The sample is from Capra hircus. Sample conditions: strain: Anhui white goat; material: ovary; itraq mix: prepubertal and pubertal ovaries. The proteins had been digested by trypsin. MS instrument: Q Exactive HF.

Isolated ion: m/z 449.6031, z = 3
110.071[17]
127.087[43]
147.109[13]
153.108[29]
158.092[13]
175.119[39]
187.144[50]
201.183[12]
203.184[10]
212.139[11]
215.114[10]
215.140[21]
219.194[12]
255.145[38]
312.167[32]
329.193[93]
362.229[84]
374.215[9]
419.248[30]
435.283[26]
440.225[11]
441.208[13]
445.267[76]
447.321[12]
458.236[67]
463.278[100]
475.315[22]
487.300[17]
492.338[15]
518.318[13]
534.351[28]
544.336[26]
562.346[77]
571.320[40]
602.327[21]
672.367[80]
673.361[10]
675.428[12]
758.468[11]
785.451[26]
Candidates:
- [iTRAQ8plex]-GTVITIEGPR: 0.99
Intensity explained: 76%
Bond coverage: 8 of 9
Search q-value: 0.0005
Protein's organism: Capra hircus
Peaks accounted for: {"463.278": "b2", "329.193": "y3", "362.229": "b1", "672.367": "y6", "562.346": "b3", "445.267": "b2-H2O", "458.236": "y4", "187.144": "int. IT-CO", "571.320": "y5", "175.119": "y1", "255.145": "y2-NH3", "312.167": "y3-NH3", "534.351": "a3", "785.451": "y7", "435.283": "a2", "544.336": "b3-H2O", "215.140": "int. IT", "158.092": "y1-NH3", "441.208": "y4-NH3", "675.428": "b4", "440.225": "y4-H2O", "758.468": "b5-H2O"}